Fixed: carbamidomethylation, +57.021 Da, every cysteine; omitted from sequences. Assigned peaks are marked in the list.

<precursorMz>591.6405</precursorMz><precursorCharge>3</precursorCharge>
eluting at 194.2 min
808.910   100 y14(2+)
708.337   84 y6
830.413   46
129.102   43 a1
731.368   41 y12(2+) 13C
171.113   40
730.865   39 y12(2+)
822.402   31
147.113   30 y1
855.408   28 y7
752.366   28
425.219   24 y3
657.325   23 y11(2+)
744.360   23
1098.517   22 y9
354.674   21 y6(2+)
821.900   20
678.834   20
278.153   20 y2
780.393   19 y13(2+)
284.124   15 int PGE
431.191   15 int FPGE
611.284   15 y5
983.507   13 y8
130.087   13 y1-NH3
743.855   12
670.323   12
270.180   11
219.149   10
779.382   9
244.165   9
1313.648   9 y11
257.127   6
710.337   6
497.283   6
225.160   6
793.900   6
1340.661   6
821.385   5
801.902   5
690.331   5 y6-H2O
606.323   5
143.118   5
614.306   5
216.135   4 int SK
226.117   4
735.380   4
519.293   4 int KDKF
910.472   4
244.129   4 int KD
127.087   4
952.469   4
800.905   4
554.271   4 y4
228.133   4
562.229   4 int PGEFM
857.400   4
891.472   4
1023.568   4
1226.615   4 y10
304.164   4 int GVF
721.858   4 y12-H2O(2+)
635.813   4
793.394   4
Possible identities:
1. [+43.0058]-IGVFSKDKFPGEFMK | highly likely, 95%
Modified residues: carbamylation on the N-terminus
Molecular formula: C83H125N19O22S
Monoisotopic mass: 1771.8967 Da
Bond coverage: 14 of 14
Protein: FACT complex subunit SPT16 (SUPT16H, Q9Y5B9)
Neutral mass: 1771.900 Da
Order taken from the database: none

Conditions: Species sampled: Homo sapiens. Sample conditions: strain: LoVo. Proteins were digested with trypsin. MS2 fragmentation method: HCD.